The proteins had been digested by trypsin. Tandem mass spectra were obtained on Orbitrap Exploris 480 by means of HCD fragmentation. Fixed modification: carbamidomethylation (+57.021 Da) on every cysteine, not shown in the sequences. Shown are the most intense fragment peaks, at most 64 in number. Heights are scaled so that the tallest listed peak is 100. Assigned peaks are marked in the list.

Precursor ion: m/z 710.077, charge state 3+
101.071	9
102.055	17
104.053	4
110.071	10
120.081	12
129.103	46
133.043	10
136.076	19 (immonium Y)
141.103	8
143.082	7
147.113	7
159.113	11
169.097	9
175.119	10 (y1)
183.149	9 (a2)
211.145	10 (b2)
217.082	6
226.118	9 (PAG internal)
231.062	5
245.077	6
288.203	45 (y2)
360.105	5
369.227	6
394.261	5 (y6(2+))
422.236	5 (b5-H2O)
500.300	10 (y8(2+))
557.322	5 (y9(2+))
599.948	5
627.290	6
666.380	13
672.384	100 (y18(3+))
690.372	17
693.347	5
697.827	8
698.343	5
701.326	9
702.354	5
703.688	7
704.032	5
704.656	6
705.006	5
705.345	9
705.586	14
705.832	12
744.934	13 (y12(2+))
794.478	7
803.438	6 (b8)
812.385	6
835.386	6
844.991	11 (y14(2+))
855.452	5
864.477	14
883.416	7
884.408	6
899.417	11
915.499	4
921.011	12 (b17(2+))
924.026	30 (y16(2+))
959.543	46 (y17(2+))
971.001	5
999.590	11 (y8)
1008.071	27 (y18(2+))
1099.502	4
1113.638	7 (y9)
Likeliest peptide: IPAGTTVYLVNPDKKKDLR, firm
Modifications: none
Calculated mass: 2127.2052 Da
Share of listed intensity explained: 50%
Backbone bonds with an ion: 11 of 18
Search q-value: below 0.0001
Neutral mass: 2127.209 Da
Order not fixed by the main ion series: G4-T5, T6-V7, L9-V10, P12-D13, K14-D17